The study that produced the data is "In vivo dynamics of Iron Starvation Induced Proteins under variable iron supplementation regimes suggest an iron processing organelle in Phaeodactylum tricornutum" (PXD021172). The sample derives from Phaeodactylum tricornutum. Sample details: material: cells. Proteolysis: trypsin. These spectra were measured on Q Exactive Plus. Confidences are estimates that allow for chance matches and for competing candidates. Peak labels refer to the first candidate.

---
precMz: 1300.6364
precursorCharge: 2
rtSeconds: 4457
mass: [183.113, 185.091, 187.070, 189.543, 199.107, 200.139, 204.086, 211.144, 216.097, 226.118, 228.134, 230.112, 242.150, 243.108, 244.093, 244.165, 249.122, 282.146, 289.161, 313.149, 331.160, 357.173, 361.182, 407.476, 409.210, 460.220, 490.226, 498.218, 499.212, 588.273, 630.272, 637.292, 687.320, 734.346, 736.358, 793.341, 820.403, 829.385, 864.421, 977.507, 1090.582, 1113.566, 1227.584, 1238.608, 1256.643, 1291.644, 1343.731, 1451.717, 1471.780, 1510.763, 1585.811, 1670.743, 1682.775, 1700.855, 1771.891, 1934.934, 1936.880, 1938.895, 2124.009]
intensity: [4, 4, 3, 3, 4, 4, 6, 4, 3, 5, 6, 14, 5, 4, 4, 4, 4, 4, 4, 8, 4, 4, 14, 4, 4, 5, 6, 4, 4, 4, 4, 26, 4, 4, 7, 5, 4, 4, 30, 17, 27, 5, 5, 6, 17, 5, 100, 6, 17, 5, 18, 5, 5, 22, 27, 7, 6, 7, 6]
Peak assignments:
* 361.182 = y3 +GER
* 490.226 = y4 +E
* 637.292 = y5 +F
* 736.358 = y6 +V
* 864.421 = y7 +Q
* 977.507 = y8 +I
* 1090.582 = y9 +L
* 1343.731 = y12 +PGV
* 1471.780 = y13 +Q
* 1585.811 = y14 +N
* 1700.855 = y15 +D
* 1771.891 = y16 +A
* 1934.934 = y17 +Y
* 230.112 = b2 +TQ
* 331.160 = b3 +T
* 829.385 = b7
* 313.149 = b3-H2O
* 460.220 = b4-H2O
* 1291.644 = precursor-H2O 2+
* 187.070 = internal AD
* 200.139 = internal QV-CO
* 226.118 = internal QP
* 228.134 = internal QV
* 242.150 = internal IQ
* 243.108 = internal NQ
* 249.122 = internal TF
Proposed sequence: TQTFSTYADNQPGVLIQVFEGER - 99%
Molecular formula: C115H174N30O39 | Precursor mass error: +1.1 ppm | Cleavages seen: 15 of 22 | From protein: Protein heat shock protein Hsp70 (HSP70A, B7FQ84) | Taxon: Phaeodactylum tricornutum | Residues whose order the peaks leave open: T1-Q2, F4-T6, P12-V14, G21-R23